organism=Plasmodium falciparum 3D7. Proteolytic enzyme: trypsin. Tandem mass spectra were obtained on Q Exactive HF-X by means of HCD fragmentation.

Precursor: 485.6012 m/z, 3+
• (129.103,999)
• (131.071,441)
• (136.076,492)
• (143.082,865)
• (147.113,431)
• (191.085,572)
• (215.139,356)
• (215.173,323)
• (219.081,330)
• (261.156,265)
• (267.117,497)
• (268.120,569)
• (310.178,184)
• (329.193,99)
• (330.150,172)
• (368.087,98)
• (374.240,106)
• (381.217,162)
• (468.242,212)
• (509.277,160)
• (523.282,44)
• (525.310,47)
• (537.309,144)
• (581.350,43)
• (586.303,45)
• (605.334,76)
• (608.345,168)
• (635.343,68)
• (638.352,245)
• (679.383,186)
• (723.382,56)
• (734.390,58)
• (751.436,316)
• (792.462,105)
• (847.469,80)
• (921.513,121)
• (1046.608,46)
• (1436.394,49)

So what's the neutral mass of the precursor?
Neutral mass = 3 × (m/z − 1.00728) = 1453.782 Da.

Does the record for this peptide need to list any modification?
No, none.

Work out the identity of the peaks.
147.11	y1 +K
310.18	y2 +Y
381.22	y3 +A
509.28	y4 +Q
608.35	y5 +V
679.38	y6 +A
792.46	y7 +I
921.51	y8 +E
525.31	y9²⁺ +K
847.47	b7
129.10	y1-H2O
215.14	a2
136.08	imm Y

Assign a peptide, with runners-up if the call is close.
LEYKEIAVQAYK
Reliability: 99%

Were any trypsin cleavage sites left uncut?
After K4; 1 in total.

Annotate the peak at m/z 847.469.
The annotation at m/z 847.469 is b7, which stands for the first 7 residues (LEYKEIA), charge 1+.

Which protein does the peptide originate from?
Tudor staphylococcal nuclease (PF3D7_1136300, Q8II01), residues 767 to 778.

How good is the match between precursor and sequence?
m/z (calc) = 485.6012; error = +0.1 ppm.